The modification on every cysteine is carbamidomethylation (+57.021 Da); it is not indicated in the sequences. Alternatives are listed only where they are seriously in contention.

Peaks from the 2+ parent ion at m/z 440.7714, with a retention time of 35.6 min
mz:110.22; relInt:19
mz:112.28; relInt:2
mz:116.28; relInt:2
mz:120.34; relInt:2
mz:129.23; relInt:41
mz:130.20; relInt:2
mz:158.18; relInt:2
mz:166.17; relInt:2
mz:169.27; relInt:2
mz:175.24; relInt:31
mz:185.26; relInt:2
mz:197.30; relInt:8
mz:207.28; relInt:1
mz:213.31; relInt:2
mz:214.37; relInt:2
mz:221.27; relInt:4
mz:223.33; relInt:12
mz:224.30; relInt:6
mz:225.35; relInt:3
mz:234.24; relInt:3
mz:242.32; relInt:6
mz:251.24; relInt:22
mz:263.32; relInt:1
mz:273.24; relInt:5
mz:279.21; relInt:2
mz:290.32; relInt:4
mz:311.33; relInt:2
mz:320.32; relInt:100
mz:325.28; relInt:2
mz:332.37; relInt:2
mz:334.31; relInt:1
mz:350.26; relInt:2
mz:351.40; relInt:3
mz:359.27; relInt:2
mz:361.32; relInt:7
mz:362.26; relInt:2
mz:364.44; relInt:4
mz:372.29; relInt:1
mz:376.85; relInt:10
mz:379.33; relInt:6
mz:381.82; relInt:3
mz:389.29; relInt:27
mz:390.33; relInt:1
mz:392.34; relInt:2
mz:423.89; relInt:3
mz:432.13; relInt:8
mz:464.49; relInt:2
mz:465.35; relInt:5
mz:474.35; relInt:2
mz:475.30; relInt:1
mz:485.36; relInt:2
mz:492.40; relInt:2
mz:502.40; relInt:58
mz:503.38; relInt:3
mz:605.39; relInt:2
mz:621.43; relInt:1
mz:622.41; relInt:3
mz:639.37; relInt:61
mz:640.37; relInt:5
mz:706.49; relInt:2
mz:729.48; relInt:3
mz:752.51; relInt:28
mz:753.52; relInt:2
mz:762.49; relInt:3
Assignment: KLHLVDR
Match confidence: 99%
Error: -0.9 ppm; Protein match: Uncharacterized protein (SPN3US_0162, G5DEQ5); Taxon: Salmonella phage; Observed mass: 879.528 Da; Stretches of unproven order: none
Fragment assignments:
mz:110.22; relInt:19; ann:imm. H
mz:112.28; relInt:2; ann:?
mz:116.28; relInt:2; ann:?
mz:120.34; relInt:2; ann:?
mz:129.23; relInt:41; ann:?
mz:130.20; relInt:2; ann:?
mz:158.18; relInt:2; ann:y1-NH3+
mz:166.17; relInt:2; ann:?
mz:169.27; relInt:2; ann:?
mz:175.24; relInt:31; ann:y1+
mz:185.26; relInt:2; ann:?
mz:197.30; relInt:8; ann:?
mz:207.28; relInt:1; ann:?
mz:213.31; relInt:2; ann:?
mz:214.37; relInt:2; ann:?
mz:221.27; relInt:4; ann:?
mz:223.33; relInt:12; ann:?
mz:224.30; relInt:6; ann:?
mz:225.35; relInt:3; ann:?
mz:234.24; relInt:3; ann:?
mz:242.32; relInt:6; ann:b2+
mz:251.24; relInt:22; ann:?
mz:263.32; relInt:1; ann:?
mz:273.24; relInt:5; ann:y2-NH3+
mz:279.21; relInt:2; ann:?
mz:290.32; relInt:4; ann:y2+
mz:311.33; relInt:2; ann:?
mz:320.32; relInt:100; ann:y5++
mz:325.28; relInt:2; ann:?
mz:332.37; relInt:2; ann:?
mz:334.31; relInt:1; ann:?
mz:350.26; relInt:2; ann:?
mz:351.40; relInt:3; ann:a3+
mz:359.27; relInt:2; ann:?
mz:361.32; relInt:7; ann:b3-H2O+
mz:362.26; relInt:2; ann:?
mz:364.44; relInt:4; ann:?
mz:372.29; relInt:1; ann:?
mz:376.85; relInt:10; ann:y6++
mz:379.33; relInt:6; ann:b3+
mz:381.82; relInt:3; ann:?
mz:389.29; relInt:27; ann:y3+
mz:390.33; relInt:1; ann:y3+ M+1
mz:392.34; relInt:2; ann:?
mz:423.89; relInt:3; ann:?
mz:432.13; relInt:8; ann:?
mz:464.49; relInt:2; ann:?
mz:465.35; relInt:5; ann:?
mz:474.35; relInt:2; ann:b4-H2O+
mz:475.30; relInt:1; ann:?
mz:485.36; relInt:2; ann:?
mz:492.40; relInt:2; ann:?
mz:502.40; relInt:58; ann:y4+
mz:503.38; relInt:3; ann:y4+ M+1
mz:605.39; relInt:2; ann:?
mz:621.43; relInt:1; ann:?
mz:622.41; relInt:3; ann:y5-NH3+
mz:639.37; relInt:61; ann:y5+
mz:640.37; relInt:5; ann:y5+ M+1
mz:706.49; relInt:2; ann:?
mz:729.48; relInt:3; ann:?
mz:752.51; relInt:28; ann:y6+
mz:753.52; relInt:2; ann:y6+ M+1
mz:762.49; relInt:3; ann:?

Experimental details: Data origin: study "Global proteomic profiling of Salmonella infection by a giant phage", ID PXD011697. Organism: Salmonella phage SPN3US. Sample conditions: material: cells; medium: M9CA medium with glucose. Proteins were digested with trypsin. Instrument used: Orbitrap Fusion Lumos. Fragment tolerance: 0.5 m/z.